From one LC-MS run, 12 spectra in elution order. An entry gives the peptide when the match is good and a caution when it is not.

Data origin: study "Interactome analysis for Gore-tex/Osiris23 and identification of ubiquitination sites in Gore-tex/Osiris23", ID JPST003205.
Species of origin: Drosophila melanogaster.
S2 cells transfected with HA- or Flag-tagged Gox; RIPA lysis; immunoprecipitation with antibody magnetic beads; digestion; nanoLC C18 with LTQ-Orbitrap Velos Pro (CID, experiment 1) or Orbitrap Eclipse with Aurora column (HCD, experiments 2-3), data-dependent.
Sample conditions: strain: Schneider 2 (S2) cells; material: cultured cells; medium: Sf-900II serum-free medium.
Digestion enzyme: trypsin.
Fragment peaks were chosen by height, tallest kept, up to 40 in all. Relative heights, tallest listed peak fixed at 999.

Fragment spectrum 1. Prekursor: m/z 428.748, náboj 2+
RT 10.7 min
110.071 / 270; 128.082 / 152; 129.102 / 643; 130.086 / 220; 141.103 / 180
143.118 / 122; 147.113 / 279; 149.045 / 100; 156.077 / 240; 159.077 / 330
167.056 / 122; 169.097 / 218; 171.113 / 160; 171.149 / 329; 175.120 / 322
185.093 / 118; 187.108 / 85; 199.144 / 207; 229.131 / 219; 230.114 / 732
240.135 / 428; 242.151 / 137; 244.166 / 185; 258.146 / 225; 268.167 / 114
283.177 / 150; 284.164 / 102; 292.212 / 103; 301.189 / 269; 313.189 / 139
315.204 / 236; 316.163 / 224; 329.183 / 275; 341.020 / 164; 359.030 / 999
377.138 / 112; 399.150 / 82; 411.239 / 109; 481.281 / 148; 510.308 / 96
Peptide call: no peptide assigned

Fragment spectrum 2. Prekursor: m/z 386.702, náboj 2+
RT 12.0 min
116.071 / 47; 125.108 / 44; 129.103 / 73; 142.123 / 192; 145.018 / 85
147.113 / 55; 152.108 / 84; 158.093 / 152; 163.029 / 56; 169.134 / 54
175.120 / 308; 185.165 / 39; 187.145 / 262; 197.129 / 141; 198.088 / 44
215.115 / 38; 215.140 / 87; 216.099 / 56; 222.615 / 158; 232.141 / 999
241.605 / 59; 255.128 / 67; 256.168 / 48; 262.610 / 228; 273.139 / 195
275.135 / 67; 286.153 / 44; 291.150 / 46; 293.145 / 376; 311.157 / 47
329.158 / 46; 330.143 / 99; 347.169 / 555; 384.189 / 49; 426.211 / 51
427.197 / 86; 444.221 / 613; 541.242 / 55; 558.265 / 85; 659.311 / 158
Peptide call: TINDGPR
Estimated confidence: 0.35
Competing matches: other, 0.65
Explained peaks: 158.093 (y1-NH3) | 175.120 (y1) | 187.145 (a2) | 197.129 (b2-H2O) | 215.140 (b2) | 222.615 (y4²⁺) | 426.211 (y4-H2O) | 427.197 (y4-NH3) | 444.221 (y4) | 541.242 (y5-NH3) | 558.265 (y5)

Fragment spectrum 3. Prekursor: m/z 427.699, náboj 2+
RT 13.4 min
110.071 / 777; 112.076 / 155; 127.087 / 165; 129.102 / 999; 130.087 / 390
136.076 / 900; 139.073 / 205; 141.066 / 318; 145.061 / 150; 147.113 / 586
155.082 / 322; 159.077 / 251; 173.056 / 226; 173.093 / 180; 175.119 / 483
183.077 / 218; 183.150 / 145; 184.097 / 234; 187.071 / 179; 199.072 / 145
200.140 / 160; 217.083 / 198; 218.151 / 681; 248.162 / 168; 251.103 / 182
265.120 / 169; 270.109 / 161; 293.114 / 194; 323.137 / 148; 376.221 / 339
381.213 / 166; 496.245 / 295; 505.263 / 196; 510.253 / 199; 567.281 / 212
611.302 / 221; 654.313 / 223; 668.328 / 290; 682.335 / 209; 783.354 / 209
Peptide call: ADYESAAK
Estimated confidence: 0.95
Matched intensity: 44%
Bonds covered: 6 of 7
Source protein: Putative RNA-binding protein Alsin2 (Alsin2, Q9VVI1)
Explained peaks: 129.102 (y1-H2O) | 130.087 (y1-NH3) | 136.076 (imm Y) | 147.113 (y1) | 159.077 (a2) | 187.071 (b2) | 200.140 (y2-H2O) | 218.151 (y2) | 376.221 (y4) | 505.263 (y5) | 668.328 (y6) | 783.354 (y7)
Another precursor seems to contribute: EASADYAK (2+, m/z 427.70): 381.213 (y3) | 496.245 (y4) | 567.281 (y5) | 654.313 (y6)

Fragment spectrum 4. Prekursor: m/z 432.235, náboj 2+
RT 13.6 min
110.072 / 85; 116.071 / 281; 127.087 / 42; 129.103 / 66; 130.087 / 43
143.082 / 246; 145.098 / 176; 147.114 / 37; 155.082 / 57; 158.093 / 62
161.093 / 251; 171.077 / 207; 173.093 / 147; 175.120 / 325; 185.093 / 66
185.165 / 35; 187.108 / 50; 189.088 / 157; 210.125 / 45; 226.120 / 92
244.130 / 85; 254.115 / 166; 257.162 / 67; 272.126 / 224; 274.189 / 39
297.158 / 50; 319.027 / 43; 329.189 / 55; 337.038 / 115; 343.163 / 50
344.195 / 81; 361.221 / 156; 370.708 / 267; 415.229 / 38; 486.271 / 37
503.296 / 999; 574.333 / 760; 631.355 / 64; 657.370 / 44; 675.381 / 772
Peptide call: unidentified

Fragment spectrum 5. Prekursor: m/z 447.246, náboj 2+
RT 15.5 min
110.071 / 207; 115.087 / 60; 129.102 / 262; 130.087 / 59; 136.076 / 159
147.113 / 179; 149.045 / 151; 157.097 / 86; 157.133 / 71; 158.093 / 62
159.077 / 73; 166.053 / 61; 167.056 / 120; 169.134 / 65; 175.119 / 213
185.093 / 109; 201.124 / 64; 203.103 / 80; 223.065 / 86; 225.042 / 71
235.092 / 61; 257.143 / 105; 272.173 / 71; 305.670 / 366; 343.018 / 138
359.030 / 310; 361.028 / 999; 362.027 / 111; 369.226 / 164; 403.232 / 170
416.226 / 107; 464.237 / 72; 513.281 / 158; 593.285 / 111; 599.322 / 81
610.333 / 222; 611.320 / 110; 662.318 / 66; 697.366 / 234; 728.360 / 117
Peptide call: VPSPPPGSR
Estimated confidence: 0.90
Matched intensity: 25%
Bonds covered: 5 of 8
Explained peaks: 158.093 (y1-NH3) | 169.134 (a2) | 175.119 (y1) | 257.143 (y5²⁺) | 305.670 (y6²⁺) | 416.226 (y4) | 513.281 (y5) | 610.333 (y6) | 697.366 (y7)

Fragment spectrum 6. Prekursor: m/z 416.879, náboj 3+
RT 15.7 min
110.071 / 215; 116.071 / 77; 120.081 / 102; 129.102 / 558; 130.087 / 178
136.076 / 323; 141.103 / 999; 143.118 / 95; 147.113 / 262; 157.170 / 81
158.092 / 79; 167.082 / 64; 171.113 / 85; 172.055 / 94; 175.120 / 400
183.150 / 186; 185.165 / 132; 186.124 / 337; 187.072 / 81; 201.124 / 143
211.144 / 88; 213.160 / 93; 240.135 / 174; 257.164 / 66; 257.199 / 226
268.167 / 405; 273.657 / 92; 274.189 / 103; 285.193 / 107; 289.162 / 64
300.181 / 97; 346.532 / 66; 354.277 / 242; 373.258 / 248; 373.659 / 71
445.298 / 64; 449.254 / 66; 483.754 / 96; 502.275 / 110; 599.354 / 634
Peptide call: GSTM[+15.9949]EKPEVVR
Estimated confidence: 0.80
Competing matches: other, 0.20
Explained peaks: 158.092 (y1-NH3) | 175.120 (y1) | 257.164 (y2-NH3) | 274.189 (y2) | 300.181 (y5²⁺) | 373.258 (y3) | 599.354 (y5)

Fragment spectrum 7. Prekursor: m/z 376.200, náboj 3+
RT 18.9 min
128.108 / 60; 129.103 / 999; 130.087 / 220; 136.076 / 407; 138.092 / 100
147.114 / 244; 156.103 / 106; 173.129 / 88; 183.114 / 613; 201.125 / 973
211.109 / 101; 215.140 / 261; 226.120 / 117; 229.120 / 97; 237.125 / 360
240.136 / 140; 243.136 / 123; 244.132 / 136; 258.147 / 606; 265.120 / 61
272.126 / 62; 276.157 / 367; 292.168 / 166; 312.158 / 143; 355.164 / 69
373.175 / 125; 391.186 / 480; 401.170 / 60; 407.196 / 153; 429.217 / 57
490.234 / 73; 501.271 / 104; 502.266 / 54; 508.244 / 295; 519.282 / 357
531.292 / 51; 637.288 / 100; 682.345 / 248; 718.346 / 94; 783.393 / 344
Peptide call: no reliable match

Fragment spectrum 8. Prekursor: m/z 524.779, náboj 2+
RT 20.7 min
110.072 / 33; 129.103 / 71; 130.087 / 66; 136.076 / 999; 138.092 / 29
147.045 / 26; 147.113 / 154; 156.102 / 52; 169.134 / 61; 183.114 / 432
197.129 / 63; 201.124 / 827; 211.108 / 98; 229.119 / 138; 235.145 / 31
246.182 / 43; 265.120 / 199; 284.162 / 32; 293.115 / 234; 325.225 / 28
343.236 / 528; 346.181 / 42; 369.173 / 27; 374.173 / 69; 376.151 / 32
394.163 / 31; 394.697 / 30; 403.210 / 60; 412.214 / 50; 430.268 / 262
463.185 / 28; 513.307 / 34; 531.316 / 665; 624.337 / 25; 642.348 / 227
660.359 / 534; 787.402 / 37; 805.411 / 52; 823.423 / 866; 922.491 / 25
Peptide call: unknown

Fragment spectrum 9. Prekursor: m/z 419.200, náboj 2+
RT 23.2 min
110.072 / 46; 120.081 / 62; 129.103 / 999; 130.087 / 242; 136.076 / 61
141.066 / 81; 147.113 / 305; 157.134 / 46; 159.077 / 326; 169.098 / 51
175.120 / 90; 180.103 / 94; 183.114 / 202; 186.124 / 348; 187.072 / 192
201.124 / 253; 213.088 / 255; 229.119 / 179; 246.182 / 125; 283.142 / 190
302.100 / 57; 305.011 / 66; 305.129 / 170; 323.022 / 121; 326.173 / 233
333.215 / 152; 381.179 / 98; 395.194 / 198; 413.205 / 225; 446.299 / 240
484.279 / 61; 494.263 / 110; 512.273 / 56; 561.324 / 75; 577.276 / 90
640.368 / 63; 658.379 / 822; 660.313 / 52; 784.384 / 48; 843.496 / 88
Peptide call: unassigned
Several fragments fit a peptide of similar m/z: LDADGKPDLSVK (3+, m/z 419.89): 147.113 (y1) | 229.119 (b2) | 246.182 (y2) | 333.215 (y3) | 446.299 (y4) | 561.324 (y5) | 658.379 (y6) | 843.496 (y8)

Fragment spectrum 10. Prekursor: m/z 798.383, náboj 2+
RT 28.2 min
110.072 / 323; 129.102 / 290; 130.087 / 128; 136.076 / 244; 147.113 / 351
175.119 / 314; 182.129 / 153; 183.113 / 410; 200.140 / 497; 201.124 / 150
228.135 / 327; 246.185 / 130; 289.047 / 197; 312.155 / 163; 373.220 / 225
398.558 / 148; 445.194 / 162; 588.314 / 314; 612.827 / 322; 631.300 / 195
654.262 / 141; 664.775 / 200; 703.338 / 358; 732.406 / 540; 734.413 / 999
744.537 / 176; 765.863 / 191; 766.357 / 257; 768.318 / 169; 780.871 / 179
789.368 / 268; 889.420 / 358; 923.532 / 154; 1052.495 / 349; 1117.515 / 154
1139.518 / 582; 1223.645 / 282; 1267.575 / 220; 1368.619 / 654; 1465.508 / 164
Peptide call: unknown

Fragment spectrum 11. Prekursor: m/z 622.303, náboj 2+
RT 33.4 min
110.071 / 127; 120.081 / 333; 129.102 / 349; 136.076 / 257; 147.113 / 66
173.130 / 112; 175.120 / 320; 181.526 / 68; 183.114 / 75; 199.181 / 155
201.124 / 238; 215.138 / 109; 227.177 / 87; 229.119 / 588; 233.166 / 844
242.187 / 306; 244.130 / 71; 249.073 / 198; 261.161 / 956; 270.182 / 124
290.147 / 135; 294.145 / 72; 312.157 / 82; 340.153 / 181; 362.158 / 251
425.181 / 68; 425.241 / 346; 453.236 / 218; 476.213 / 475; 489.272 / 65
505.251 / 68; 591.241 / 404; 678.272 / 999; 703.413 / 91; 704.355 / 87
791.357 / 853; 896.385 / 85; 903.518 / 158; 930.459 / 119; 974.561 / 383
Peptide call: unidentified

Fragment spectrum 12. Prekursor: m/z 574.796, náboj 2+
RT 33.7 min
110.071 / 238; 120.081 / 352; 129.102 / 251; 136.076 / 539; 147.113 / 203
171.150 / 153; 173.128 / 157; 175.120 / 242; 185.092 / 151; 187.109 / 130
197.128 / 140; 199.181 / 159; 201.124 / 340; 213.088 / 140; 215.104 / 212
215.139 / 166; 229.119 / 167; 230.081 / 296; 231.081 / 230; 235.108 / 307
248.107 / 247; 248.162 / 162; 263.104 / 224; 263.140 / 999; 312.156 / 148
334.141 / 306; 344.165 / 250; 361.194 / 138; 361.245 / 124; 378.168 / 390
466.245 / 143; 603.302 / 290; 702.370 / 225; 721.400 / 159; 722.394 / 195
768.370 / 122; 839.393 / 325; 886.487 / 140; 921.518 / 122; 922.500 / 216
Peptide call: FEGLVGHFSR
Estimated confidence: 0.60
Competing matches: other, 0.40
Explained peaks: 110.071 (imm H) | 120.081 (imm F) | 175.120 (y1) | 334.141 (b3) | 603.302 (b6) | 702.370 (y6)